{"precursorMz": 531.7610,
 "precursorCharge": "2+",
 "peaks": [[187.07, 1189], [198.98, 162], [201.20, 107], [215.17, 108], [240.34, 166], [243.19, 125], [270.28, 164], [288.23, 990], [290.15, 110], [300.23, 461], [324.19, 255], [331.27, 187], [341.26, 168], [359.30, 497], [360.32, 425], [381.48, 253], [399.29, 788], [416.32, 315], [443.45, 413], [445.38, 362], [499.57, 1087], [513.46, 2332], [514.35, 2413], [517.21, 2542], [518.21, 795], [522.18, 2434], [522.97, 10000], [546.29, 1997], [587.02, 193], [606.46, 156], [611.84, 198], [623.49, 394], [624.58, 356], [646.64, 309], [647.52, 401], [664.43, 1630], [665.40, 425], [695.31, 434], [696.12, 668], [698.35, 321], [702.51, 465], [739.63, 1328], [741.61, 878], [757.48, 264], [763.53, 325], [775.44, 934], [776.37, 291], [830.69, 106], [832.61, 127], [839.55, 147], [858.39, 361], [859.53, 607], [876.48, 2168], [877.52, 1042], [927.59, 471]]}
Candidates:
1. ADIVM(ox)TQTPA (95%)
Theoretical neutral mass: 1061.5063 Da; Matched intensity: 53%; Cleavages seen: 5 of 9; Order not shown by the fragments: A1-I3, T8-A10
Assigned peaks: y2 or b2 = 187.07 | y3 = 288.23 | b3 = 300.23 | y4 = 416.32 | y5 = 517.21 | y5 isotope = 518.21 | prec-H2O++ = 522.97 | b5 = 546.29 | y6 = 664.43 | y6 isotope = 665.40 | b7-H2O = 757.48 | y7 = 763.53 | b7 = 775.44 | b7 isotope = 776.37 | y8 or b8 = 876.48

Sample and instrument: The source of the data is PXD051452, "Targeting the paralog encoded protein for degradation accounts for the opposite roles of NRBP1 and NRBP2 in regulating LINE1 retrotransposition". Sample species: Homo sapiens. CHAPS lysis, anti-NRBP1/2 or IgG immunoprecipitation on Protein G Dynabeads, 4–12% Bis-Tris gel, in-gel trypsin digestion; nanoLC C18 on LTQ Orbitrap XL (TOP5) or Orbitrap Elite (TOP25), data-dependent acquisition. Experimental condition: strain: MCF-7; material: cells; extract: immunoprecipitate, in-gel trypsin digest. The peptides result from digestion with trypsin. Expect fragment mass errors of up to 0.5 m/z.